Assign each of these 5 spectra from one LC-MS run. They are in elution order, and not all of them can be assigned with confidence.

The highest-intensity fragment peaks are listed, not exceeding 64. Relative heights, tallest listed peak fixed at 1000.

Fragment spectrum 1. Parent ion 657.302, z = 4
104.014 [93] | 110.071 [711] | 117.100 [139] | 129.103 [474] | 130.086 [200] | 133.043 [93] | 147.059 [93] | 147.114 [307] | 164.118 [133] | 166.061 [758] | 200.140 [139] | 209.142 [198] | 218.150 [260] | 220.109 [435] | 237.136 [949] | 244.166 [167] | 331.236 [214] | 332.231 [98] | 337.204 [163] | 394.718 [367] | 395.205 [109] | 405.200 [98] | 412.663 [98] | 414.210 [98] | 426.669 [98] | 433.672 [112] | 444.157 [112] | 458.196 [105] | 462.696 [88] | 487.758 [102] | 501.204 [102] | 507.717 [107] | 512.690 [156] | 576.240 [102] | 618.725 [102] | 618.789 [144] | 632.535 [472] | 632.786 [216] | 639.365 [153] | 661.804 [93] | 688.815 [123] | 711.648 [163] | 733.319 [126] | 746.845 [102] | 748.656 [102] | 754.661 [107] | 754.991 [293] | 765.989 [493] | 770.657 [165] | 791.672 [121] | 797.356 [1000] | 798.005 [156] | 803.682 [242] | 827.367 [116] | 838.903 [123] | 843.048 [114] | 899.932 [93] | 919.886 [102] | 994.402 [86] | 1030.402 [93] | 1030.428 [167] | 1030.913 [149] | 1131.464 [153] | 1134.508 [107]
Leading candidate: VHKE[Methyl]C[Carbamidomethyl]C[Carbamidomethyl]HGDLLEC[Carbamidomethyl]ADDRADLAK - 0.40; or VHK[Methyl]EC[Carbamidomethyl]C[Carbamidomethyl]HGDLLEC[Carbamidomethyl]ADDRADLAK - 0.20; or VHKEC[Carbamidomethyl]C[Carbamidomethyl]HGDLLE[Methyl]C[Carbamidomethyl]ADDRADLAK - 0.15; or VHKEC[Carbamidomethyl]C[Carbamidomethyl]HGD[Methyl]LLEC[Carbamidomethyl]ADDRADLAK - 0.10
The peaks do not settle the modification site.
Fragment assignments for the first candidate:
147.114 → y1
218.150 → y2
331.236 → y3
337.204 → y6++
394.718 → y7++
487.758 → y9++
1134.508 → y10
688.815 → y12++
899.932 → y16++
1131.464 → y19++
754.661 → y19+++
797.356 → y20+++
843.048 → y21+++
632.535 → y21++++
237.136 → b2
746.845 → b12++
919.886 → b15++
765.989 → b19+++
803.682 → b20+++
827.367 → b21+++
129.103 → y1-H2O
130.086 → y1-NH3
200.140 → y2-H2O
209.142 → a2
110.071 → immonium H
133.043 → immonium C(cam)
632.786 → y21++++ isotope

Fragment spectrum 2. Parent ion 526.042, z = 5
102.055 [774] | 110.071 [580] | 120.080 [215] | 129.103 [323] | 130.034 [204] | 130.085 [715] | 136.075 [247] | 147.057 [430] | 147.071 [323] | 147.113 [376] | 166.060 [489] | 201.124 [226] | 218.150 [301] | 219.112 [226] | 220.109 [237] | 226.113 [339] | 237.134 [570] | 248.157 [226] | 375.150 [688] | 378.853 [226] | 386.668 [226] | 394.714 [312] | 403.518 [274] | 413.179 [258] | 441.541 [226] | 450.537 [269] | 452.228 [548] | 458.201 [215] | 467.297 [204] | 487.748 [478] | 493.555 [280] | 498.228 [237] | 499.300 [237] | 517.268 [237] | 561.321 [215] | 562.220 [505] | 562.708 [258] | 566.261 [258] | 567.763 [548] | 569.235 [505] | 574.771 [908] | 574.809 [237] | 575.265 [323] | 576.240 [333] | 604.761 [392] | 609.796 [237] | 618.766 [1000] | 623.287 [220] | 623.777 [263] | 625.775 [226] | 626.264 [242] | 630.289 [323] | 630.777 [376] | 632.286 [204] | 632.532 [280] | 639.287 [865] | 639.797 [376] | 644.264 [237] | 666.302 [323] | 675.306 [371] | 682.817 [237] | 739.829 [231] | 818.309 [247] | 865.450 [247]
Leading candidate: VHKEC[Carbamidomethyl]C[Carbamidomethyl]HGDLLEC[Propionamide]ADDRADLAK - 0.40; or other - 0.60
Fragment assignments:
147.113 → y1
218.150 → y2
394.714 → y7++
452.228 → y8++
487.748 → y9++
574.771 → y10++
639.287 → y11++
237.134 → b2
562.220 → b9++
375.150 → b9+++
618.766 → b10++
675.306 → b11++
450.537 → b11+++
739.829 → b12++
493.555 → b12+++
129.103 → y1-H2O
130.085 → y1-NH3
201.124 → y2-NH3
566.261 → y10-NH3++
630.289 → y11-H2O++
630.777 → y11-NH3++
666.302 → b11-H2O++
458.201 → ADDR internal
102.055 → immonium E
110.071 → immonium H

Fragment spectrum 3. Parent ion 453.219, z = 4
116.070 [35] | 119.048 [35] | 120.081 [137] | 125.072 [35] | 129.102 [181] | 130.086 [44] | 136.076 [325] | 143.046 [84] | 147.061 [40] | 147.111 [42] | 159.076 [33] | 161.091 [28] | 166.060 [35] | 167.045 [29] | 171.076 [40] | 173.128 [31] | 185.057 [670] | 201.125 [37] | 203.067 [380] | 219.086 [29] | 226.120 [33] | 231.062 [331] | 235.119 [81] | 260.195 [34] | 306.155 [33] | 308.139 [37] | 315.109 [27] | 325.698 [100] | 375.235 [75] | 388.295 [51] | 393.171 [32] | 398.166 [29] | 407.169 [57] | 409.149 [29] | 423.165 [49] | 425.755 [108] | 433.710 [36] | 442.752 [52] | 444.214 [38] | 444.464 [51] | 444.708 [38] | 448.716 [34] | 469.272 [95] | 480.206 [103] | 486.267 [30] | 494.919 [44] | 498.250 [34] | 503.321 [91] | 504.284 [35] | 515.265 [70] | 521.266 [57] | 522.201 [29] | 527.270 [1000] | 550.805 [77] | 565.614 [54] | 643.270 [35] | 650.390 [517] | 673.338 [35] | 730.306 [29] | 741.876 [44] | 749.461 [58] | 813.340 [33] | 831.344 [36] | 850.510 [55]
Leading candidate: DDPHAC[Propionamide]YSTVFDKLK - 0.70; or other - 0.30
Fragment assignments:
147.111 → y1
260.195 → y2
388.295 → y3
503.321 → y4
650.390 → y5
325.698 → y5++
749.461 → y6
375.235 → y6++
850.510 → y7
425.755 → y7++
469.272 → y8++
550.805 → y9++
673.338 → y11++
741.876 → y12++
494.919 → y12+++
527.270 → y13+++
565.614 → y14+++
231.062 → b2
129.102 → y1-H2O
130.086 → y1-NH3
522.201 → b9-H2O++
203.067 → a2
448.716 → parent-H2O++++
173.128 → TV-CO internal
201.125 → TV internal
235.119 → PH internal
306.155 → PHA internal
480.206 → PHAC[Propionamide] internal
504.284 → FDKL internal
643.270 → PHAC[Propionamide]Y internal
120.081 → immonium F
136.076 → immonium Y

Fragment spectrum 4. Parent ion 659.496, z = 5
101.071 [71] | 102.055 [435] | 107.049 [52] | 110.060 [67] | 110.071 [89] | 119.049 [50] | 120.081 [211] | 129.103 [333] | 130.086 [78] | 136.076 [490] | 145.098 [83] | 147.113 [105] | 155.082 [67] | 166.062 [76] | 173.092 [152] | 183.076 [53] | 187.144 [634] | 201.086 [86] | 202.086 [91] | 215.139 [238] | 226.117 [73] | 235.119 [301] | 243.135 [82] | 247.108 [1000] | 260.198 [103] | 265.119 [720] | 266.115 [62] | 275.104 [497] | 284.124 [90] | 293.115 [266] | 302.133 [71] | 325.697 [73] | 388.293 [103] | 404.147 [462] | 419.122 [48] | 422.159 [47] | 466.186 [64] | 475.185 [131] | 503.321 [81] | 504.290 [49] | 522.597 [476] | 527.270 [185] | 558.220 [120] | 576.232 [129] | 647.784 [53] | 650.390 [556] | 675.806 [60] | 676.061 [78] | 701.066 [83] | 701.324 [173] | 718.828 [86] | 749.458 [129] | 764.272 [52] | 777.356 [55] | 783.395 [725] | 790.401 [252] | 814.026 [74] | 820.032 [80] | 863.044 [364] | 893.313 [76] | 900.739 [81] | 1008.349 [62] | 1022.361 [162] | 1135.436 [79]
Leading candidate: EYEATLEEC[Propionamide]C[Carbamidomethyl]AKDDPHAC[Carbamidomethyl]YSTVFDKLK - 0.35; or other - 0.65
Fragment assignments:
147.113 → y1
260.198 → y2
388.293 → y3
503.321 → y4
650.390 → y5
325.697 → y5++
749.458 → y6
783.395 → y13++
522.597 → y13+++
820.032 → y20+++
863.044 → y21+++
900.739 → y22+++
293.115 → b2
422.159 → b3
129.103 → y1-H2O
130.086 → y1-NH3
275.104 → b2-H2O
404.147 → b3-H2O
475.185 → b4-H2O
576.232 → b5-H2O
102.055 → a1
265.119 → a2
145.098 → AT-CO internal
155.082 → AT-H2O internal
173.092 → AT internal
183.076 → EA-H2O internal
187.144 → TL-CO internal
201.086 → EA internal
215.139 → TL internal
235.119 → PH internal
243.135 → LE internal
284.124 → EAT-H2O internal
302.133 → EAT internal
466.186 → PHAC[Carbamidomethyl] internal
110.071 → immonium H
120.081 → immonium F
136.076 → immonium Y

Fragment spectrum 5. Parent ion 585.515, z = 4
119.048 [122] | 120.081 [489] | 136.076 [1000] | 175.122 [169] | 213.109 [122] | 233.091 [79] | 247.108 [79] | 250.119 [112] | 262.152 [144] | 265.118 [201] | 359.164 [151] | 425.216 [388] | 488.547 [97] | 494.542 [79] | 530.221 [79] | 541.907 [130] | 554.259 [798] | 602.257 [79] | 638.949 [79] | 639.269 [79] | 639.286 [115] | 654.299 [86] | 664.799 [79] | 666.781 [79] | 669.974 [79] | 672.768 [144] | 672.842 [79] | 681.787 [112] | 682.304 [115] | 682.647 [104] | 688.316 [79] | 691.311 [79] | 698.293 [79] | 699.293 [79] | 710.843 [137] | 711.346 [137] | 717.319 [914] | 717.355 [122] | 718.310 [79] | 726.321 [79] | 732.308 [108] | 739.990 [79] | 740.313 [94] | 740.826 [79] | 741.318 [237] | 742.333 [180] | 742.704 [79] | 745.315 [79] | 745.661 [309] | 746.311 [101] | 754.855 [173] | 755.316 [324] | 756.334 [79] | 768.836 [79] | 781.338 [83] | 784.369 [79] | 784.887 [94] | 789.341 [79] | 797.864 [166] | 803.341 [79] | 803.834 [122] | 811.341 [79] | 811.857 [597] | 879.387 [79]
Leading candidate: NYQEAKDAFLGSFLYEYSR + a calcium ion in place of two protons (+37.947 Da) (site open) - 0.90
Fragment assignments:
175.122 → y1
262.152 → y2
425.216 → y3
213.109 → y3++
554.259 → y4
717.319 → y5
359.164 → y5++
784.369 → y13++
742.333 → y18+++
681.787 → b12++
755.316 → b13++
811.857 → b14++
672.768 → b12-H2O++
746.311 → b13-H2O++
803.341 → b14-NH3++
250.119 → a2
120.081 → immonium F
136.076 → immonium Y

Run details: The sample was prepared from Homo sapiens. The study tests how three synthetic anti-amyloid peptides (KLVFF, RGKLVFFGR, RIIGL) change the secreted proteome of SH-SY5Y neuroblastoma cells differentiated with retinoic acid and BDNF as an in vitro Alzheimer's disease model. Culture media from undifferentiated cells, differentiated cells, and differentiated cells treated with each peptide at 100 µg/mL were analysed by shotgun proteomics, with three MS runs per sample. The protein sample was treated with trypsin for digestion. The fragmentation method was HCD.